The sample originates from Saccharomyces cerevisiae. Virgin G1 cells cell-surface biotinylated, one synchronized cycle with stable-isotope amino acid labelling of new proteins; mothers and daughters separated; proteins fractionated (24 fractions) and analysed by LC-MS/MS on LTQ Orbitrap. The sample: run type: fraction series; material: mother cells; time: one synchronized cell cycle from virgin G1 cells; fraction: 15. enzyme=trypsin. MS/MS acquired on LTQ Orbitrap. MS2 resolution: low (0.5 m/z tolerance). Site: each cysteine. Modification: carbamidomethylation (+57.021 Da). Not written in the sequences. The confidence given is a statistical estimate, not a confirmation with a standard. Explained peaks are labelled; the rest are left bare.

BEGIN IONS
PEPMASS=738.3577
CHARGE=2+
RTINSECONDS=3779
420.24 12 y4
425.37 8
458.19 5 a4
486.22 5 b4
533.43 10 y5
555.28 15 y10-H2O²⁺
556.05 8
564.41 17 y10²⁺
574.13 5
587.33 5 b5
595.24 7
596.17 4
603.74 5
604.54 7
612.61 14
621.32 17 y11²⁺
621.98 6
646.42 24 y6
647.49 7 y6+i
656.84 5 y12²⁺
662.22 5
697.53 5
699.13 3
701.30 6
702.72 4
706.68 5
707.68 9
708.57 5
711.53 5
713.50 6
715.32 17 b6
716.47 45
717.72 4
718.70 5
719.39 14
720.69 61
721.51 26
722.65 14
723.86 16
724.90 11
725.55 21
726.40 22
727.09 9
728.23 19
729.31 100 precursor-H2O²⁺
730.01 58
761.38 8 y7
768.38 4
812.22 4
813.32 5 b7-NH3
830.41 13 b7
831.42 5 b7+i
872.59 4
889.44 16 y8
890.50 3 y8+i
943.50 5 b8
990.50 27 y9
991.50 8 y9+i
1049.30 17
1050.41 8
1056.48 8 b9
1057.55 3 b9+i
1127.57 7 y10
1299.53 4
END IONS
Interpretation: YANHTQDIIGGMR
Probability correct: 0.99
PTMs: none
Elemental formula: C62H98N20O20S
Precursor error: +1.5 ppm
Bonds covered: 9 of 12
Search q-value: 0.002
Protein's organism: Saccharomyces cerevisiae
Measured neutral mass: 1474.701 Da